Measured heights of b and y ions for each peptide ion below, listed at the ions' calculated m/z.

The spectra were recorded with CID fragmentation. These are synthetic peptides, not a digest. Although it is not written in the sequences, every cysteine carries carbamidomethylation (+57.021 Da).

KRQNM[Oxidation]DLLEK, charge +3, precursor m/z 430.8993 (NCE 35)
147.113 | 18 = y1; 276.155 | 6 = y2; 285.203 | 2 = b2; 337.674 | 8 = b5++; 382.697 | 2 = y6++;
389.239 | 20 = y3; 395.187 | 24 = b6++; 413.262 | 100 = b3; 439.718 | 6 = y7++; 451.729 | 10 = b7++;
502.324 | 22 = y4; 503.747 | 6 = y8++; 508.271 | 20 = b8++; 527.305 | 4 = b4; 572.793 | 31 = b9++;
581.798 | 27 = y9++; 617.350 | 20 = y5; 789.367 | 4 = b6

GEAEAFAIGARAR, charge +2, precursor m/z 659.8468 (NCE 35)
246.156 | 2 = y2; 258.108 | 4 = b3; 322.204 | 1 = y6++; 357.722 | 3 = y7++; 387.151 | 2 = b4;
402.257 | 1 = y3; 431.256 | 7 = y8++; 458.188 | 4 = b5; 466.775 | 36 = y9++; 473.294 | 2 = y4;
530.316 | 13 = y5; 531.296 | 8 = y10++; 566.815 | 100 = y11++; 605.257 | 2 = b6; 631.336 | 3 = y12++;
643.400 | 8 = y6; 676.294 | 3 = b7; 714.437 | 8 = y7; 789.378 | 2 = b8; 846.399 | 1 = b9;
861.505 | 6 = y8; 932.542 | 3 = y9; 1073.537 | 5 = b11; 1144.575 | 6 = b12

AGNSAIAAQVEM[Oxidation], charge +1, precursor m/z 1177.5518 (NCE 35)
394.164 | 4 = y3; 514.262 | 4 = b6; 522.223 | 10 = y4; 585.299 | 4 = b7; 593.260 | 16 = y5;
656.336 | 17 = b8; 664.297 | 23 = y6; 777.381 | 14 = y7; 784.395 | 32 = b9; 848.418 | 7 = y8;
883.463 | 100 = b10; 935.450 | 7 = y9; 1012.506 | 74 = b11; 1049.493 | 9 = y10; 1106.515 | 4 = y11